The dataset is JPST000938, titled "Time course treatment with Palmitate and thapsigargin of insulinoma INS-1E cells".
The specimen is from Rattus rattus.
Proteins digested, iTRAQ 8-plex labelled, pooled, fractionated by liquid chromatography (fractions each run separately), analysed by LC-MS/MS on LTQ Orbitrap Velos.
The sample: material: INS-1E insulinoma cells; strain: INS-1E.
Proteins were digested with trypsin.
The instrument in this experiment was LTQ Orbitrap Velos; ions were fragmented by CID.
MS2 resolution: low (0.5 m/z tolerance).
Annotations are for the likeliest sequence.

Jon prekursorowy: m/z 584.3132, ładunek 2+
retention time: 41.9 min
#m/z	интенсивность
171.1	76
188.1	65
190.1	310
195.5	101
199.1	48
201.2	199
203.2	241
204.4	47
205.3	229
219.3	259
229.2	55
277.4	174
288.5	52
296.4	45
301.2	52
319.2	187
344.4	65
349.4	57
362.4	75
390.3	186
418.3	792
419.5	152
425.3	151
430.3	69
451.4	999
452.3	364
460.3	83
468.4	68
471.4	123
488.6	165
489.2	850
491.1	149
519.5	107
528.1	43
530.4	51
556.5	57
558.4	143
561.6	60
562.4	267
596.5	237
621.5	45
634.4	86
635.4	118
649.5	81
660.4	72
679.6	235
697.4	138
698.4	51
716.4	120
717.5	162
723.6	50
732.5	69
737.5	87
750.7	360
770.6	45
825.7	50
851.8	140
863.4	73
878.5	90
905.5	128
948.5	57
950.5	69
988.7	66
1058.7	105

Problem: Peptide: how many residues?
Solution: A total of 7 residues.

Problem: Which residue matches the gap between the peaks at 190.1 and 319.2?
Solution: Gap: 129.1 | Match: glutamate (E) | Residue mass: 129.0

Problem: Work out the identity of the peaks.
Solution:
* 451.4 = y1
* 679.6 = y3
* 750.7 = y4
* 425.3 = y5^2
* 190.1 = b1
* 319.2 = b2
* 418.3 = b3
* 489.2 = b4
* 717.5 = b6
* 562.4 = y2-H2O
* 732.5 = y4-H2O
* 301.2 = b2-H2O
* 471.4 = b4-H2O
* 390.3 = a3
* 419.5 = b3 isotope
* 452.3 = y1 isotope

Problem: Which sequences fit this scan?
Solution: [Acetyl]-M[Oxidation]EVAVEK[iTRAQ8plex] (fairly high, 95%)

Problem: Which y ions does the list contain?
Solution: y1, y3, y4 and y5.